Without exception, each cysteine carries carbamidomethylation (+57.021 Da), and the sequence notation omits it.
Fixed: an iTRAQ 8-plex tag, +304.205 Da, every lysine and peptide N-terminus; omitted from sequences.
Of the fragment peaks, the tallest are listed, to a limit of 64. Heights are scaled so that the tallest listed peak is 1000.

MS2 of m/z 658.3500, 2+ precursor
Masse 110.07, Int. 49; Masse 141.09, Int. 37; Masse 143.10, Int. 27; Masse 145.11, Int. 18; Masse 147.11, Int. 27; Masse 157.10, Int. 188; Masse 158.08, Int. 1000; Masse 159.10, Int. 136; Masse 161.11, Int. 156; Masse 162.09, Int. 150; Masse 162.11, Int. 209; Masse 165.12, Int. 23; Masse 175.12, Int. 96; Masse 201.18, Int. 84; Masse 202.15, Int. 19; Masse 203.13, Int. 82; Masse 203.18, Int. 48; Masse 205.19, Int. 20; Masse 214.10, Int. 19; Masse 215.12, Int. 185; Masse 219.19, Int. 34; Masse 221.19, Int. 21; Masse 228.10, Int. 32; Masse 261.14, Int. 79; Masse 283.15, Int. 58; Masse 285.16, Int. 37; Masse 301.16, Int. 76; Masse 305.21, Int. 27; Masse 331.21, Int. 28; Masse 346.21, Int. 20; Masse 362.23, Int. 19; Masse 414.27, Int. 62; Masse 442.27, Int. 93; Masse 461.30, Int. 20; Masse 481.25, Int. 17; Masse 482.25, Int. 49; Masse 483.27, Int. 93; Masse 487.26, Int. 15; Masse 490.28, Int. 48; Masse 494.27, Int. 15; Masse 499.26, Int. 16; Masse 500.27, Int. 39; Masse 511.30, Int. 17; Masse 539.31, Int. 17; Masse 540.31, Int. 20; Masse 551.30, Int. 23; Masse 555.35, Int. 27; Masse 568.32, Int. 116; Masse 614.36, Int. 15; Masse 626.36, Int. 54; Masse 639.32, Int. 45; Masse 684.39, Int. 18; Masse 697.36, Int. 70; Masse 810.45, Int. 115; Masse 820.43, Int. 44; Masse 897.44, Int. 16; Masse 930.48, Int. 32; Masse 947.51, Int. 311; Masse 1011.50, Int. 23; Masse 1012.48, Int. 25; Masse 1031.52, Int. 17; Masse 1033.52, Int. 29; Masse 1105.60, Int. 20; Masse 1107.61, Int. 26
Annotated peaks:
175.12 y1
331.21 y3
442.27 b1
555.35 b2
684.39 b3
511.30 y5-CH4SO
568.32 y6-CH4SO
697.36 y7-CH4SO
810.45 y8-CH4SO
414.27 a1
626.36 prec-CH4SO^2+
110.07 Imm-H
305.21 whole tag
Rank 1: HIEGPM(+15.99)GVR
ID confidence: 90%
Formula: C49[13C]7H94N17[15N]O16S
Theoretical neutral mass: 1314.7021 Da
Precursor error: -12.7 ppm
Backbone bonds with an ion: 5 of 8
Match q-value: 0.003
Protein match: NAD-dependent epimerase/dehydratase domain-containing protein (PTTT1_LOCUS29762, A0A8J9TFB8)
Organism: Phaeodactylum tricornutum

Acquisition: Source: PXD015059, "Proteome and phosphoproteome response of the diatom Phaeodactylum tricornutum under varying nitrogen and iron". Species of origin: Phaeodactylum tricornutum. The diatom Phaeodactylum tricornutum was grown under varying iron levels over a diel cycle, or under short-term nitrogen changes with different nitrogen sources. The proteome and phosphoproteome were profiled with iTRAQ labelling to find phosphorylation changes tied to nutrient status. Recorded for this sample: material: cells. Proteins were cut into peptides with trypsin. Instrument for these spectra: LTQ Orbitrap Velos.